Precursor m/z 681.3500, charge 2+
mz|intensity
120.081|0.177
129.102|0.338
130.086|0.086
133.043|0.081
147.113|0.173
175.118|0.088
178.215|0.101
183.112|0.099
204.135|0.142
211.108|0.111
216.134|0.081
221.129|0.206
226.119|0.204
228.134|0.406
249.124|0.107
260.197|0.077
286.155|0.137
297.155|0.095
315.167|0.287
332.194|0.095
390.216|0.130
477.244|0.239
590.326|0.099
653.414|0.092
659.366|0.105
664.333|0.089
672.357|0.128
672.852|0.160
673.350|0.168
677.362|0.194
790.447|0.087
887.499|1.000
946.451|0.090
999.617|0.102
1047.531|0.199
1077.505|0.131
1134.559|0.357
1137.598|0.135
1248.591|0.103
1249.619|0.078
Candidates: {"INSC(cam)PLSLSWGK": 0.99}
PTMs: carbamidomethylation on C4
Formula: C60H96N16O18S
Theoretical neutral mass: 1360.6809 Da
Precursor mass error: +3.3 ppm
Cleavages seen: 10 of 11
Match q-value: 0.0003
Stretches of unproven order: I1-N2
Ions assigned: y1-H2O = 129.102; y1-NH3 = 130.086; imm. C(cam) = 133.043; y1 = 147.113; y2 = 204.135; b2-NH3 = 211.108; b2 = 228.134; b3-H2O = 297.155; b3 = 315.167; y3 = 390.216; y4 = 477.244; y5 = 590.326; y6 = 677.362; y7 = 790.447; y8 = 887.499; y9 = 1047.531; y10 = 1134.559

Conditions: Conditions of this sample: run type: standard; material: synthetic tryptic peptide pool. The instrument was Orbitrap Fusion ETD, and the fragmentation method was HCD. Sample: chemically synthesised peptides.